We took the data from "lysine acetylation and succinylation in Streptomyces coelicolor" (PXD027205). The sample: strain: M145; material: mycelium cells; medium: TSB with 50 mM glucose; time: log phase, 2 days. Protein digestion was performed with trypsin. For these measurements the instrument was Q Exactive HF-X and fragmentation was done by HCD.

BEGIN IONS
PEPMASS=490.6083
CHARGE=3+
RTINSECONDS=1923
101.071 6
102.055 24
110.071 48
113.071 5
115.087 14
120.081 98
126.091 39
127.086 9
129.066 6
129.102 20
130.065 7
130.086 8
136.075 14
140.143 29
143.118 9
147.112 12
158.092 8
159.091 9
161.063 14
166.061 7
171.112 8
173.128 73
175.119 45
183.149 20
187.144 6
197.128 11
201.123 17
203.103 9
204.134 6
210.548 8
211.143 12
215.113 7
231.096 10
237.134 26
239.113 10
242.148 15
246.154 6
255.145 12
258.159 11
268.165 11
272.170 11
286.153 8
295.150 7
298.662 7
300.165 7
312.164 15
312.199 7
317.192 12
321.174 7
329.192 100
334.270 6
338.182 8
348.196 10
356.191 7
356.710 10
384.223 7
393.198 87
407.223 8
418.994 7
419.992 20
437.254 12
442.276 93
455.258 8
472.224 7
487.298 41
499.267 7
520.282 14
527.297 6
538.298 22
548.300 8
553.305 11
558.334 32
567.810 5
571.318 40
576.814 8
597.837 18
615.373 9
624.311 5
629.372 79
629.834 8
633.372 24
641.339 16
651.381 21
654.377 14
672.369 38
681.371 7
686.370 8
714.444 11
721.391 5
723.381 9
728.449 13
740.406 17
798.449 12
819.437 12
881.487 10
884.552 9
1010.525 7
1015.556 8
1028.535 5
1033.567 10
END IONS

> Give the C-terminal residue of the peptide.
Arginine, written R.

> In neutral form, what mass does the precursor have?
1468.803 Da, from (m/z − 1.00728) × 3.

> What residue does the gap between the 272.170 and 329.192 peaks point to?
Taking the difference yields 57.022, in agreement with glycine (G), residue mass 57.021.

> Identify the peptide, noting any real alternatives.
SIVHTLFTEIGPR
Probability: 0.99

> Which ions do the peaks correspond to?
175.119 → y1
272.170 → y2
329.192 → y3
442.276 → y4
571.318 → y5
672.369 → y6
819.437 → y7
1033.567 → y9
201.123 → b2
437.254 → b4
538.298 → b5
651.381 → b6
798.449 → b7
1028.535 → b9
158.092 → y1-NH3
255.145 → y2-NH3
312.164 → y3-NH3
553.305 → y5-H2O
1015.556 → y9-H2O
576.814 → y10-H2O^2+
520.282 → b5-H2O
633.372 → b6-H2O
317.192 → b6-H2O^2+
881.487 → b8-H2O
1010.525 → b9-H2O
173.128 → a2
143.118 → internal IG-CO
171.112 → internal IG
203.103 → internal TE-CO
231.096 → internal TE
237.134 → internal VH
239.113 → internal HT
268.165 → internal IGP
338.182 → internal VHT
499.267 → internal HTLF
102.055 → imm(E)
110.071 → imm(H)
120.081 → imm(F)

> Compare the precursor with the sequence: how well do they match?
The error is -0.5 ppm relative to the theoretical m/z of 490.6085.

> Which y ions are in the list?
y1, y2, y3, y4, y5, y6, y7 and y9.

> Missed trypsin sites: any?
No site was missed.

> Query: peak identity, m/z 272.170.
What appears at m/z 272.170 is y2, namely the last 2 residues (PR), charge 1+.